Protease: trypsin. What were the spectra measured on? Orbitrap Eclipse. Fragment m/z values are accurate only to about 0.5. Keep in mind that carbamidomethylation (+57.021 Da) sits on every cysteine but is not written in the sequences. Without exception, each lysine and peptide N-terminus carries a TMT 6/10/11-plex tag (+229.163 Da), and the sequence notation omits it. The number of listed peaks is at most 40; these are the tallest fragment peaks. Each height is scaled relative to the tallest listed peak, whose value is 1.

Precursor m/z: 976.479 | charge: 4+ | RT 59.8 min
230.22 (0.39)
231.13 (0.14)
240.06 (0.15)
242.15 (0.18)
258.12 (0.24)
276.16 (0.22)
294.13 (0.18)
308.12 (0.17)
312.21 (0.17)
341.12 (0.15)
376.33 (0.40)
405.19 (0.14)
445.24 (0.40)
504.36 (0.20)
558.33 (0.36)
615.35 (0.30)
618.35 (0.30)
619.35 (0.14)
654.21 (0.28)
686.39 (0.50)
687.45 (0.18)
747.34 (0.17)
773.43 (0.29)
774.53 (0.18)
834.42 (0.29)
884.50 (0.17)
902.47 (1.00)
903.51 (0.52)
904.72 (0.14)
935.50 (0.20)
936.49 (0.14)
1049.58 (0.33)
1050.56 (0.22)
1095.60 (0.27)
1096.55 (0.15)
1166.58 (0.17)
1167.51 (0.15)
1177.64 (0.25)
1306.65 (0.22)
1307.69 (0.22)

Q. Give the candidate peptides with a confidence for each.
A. SQIGASEFQEFCPTILQQLDSQACTSENQK - high, 99%

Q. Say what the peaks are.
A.
902.47	b7
903.51	b7 isotope
686.39	b5
445.24	b2
376.33	y1
558.33	b3
1049.58	b8
618.35	y3
615.35	b4
773.43	b6
834.42	y5
1095.60	y7
1177.64	b9
1306.65	b10
1050.56	b8 isotope
1307.69	b10 isotope
935.50	y6
504.36	y2
687.45	b5 isotope
774.53	b6 isotope
1166.58	y8
884.50	b7-H2O
747.34	y4
1096.55	y7 isotope
1167.51	y8 isotope
936.49	y6 isotope
619.35	y3 isotope

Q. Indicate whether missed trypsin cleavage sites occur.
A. Zero missed sites.

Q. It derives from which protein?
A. Metal cation symporter ZIP14 (Slc39a14, Q75N73), residues 105 to 134.

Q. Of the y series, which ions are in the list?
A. y1, y2, y3, y4, y5, y6, y7 and y8.

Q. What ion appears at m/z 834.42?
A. m/z 834.42, ion y5, the last 5 residues (SENQK), charge 1+.